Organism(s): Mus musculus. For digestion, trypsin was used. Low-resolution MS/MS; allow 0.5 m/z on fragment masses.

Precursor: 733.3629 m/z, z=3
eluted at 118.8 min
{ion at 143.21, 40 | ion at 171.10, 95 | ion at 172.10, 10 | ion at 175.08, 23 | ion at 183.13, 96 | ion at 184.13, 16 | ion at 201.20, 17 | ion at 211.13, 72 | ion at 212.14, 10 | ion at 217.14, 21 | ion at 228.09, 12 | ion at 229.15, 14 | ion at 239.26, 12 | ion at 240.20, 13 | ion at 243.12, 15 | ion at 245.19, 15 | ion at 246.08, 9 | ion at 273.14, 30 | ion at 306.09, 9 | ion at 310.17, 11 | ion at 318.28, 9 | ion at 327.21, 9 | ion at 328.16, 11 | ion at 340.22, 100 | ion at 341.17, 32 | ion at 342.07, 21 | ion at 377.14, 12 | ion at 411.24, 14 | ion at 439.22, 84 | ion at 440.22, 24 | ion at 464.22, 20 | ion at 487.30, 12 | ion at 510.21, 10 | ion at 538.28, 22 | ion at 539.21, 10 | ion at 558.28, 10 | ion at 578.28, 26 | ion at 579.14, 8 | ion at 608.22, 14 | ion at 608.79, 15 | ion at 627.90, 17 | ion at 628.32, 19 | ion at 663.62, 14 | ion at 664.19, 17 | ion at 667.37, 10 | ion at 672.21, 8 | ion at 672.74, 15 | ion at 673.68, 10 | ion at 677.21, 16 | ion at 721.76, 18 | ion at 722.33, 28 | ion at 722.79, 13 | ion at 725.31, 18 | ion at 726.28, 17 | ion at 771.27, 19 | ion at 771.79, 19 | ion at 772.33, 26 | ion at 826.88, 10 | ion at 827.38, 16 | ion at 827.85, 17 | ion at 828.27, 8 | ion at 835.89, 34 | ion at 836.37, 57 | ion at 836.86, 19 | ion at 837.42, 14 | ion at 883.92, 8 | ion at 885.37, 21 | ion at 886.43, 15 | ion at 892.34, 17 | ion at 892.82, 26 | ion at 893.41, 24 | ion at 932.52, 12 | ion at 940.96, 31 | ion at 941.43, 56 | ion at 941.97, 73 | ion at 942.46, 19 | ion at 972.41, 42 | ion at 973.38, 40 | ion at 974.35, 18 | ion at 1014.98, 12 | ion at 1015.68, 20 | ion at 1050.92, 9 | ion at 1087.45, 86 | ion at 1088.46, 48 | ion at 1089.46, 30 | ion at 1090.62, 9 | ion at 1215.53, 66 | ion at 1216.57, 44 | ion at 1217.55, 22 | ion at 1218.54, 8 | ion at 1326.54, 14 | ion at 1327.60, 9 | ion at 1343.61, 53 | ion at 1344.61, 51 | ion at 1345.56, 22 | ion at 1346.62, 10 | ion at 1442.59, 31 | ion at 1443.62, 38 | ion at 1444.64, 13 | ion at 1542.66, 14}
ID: VAFPLEVVQKDSC(+57.02)FNSAMR
Confidence: 0.99
PTMs: carbamidomethylation on C13
Monoisotopic mass: 2197.0660 Da
Error: +0.4 ppm
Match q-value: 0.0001
Protein match: Interleukin-1 receptor accessory protein (Il1rap, Q61730)
Taxon: Mus musculus
Residues whose order the peaks leave open: V1-A2
Assigned peaks:
143.21 a2
171.10 b2
175.08 y1
306.09 y2
318.28 b3
377.14 y3
464.22 y4
578.28 y5
579.14 y5+i
608.22 y10²⁺
627.90 y16³⁺
672.21 y11²⁺
722.33 y12²⁺
725.31 y6
771.27 y13²⁺
836.37 y14²⁺
885.37 y7
886.43 y7+i
892.34 y15²⁺
941.43 y16²⁺
972.41 y8
1014.98 y17²⁺
1087.45 y9
1088.46 y9+i
1215.53 y10
1216.57 y10+i
1326.54 y11-NH3
1327.60 y11-NH3+i
1343.61 y11
1344.61 y11+i
1442.59 y12